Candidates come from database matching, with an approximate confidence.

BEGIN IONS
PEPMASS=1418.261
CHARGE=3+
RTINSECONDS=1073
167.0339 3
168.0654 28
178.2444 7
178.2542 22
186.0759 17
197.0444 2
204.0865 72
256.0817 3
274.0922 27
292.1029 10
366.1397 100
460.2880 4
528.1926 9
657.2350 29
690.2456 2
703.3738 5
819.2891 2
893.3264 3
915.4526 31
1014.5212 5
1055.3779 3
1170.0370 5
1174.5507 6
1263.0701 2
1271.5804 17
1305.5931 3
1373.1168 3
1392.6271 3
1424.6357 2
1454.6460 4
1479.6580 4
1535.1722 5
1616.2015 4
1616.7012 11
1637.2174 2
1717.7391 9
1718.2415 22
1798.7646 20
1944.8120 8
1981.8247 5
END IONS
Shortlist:
1. GLTFQQN(+1913.68)ASSMC(+57.02)VPDQDTAIR [90%]
Modifications: an N-glycan of composition HexNAc4Hex5NeuAc1 on N7 and carbamidomethylation on C12 | Molecular formula: C169H274N34O88S2 | Calculated mass: 4251.7452 Da | Explained intensity: 77% | Bond coverage: 8 of 20 | Order taken from the database: G1-A8, P14-D15, Q16-D17, T18-R21
Labelled peaks:
460.2880 → y4
703.3738 → y6
915.4526 → y8
1014.5212 → y9
1174.5507 → y10
1305.5931 → y11
1392.6271 → y12
1479.6580 → y13
1424.6357 → b13
168.0654 → ox HexNAc-2H2O
186.0759 → ox HexNAc-H2O
204.0865 → ox HexNAc
274.0922 → ox NeuAc-H2O
292.1029 → ox NeuAc
366.1397 → ox HexHexNAc
528.1926 → ox Hex2HexNAc
657.2350 → ox HexHexNAcNeuAc
1170.0370 → Y0++
1271.5804 → Y1++
1373.1168 → Y2++
1535.1722 → Y4++
1616.2015 → Y5++
1616.7012 → Y5++ isotope

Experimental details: This one is from Homo sapiens. Proteins were proteolysed with trypsin. Fragmentation by HCD; spectra measured on Orbitrap Fusion Lumos.